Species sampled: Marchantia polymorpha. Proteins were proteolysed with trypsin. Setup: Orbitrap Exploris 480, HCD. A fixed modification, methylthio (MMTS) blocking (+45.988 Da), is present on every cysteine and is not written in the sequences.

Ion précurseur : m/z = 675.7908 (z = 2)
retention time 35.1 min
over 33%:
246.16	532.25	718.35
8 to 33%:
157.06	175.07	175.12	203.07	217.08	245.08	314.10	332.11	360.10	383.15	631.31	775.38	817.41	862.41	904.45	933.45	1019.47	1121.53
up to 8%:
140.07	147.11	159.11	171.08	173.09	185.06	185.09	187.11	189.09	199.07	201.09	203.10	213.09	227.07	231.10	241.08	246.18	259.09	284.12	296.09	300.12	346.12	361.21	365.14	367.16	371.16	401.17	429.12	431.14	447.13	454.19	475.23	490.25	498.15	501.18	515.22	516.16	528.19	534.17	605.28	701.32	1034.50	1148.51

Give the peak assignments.
159.11 SV-CO internal, 175.07 a2+, 175.12 y1+, 185.06 b2-H2O+, 187.11 SV internal, 203.07 b2+, 217.08 DE-CO internal, 227.07 DE-H2O internal, 245.08 DE internal, 246.16 y2+, 314.10 b3-H2O+, 332.11 b3+, 360.10 DED internal, 429.12 b4-H2O+, 447.13 b4+, 475.23 y4+, 515.22 y5-NH3+, 516.16 b5-H2O+, 532.25 y5+, 534.17 b5+, 631.31 y6+, 701.32 y7-NH3+, 718.35 y7+, 817.41 y8+, 904.45 y9+, 1019.47 y10+, 1148.51 y11+

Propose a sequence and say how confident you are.
SDEDSVSVGNDAR
Conf.: 99%

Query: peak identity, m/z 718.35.
m/z 718.35 is due to y7+, that is, the last 7 residues (SVGNDAR), charge 1+.

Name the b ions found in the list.
b2, b3, b4 and b5.

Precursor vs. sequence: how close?
Calculated m/z 675.7920 implies an error of -1.8 ppm.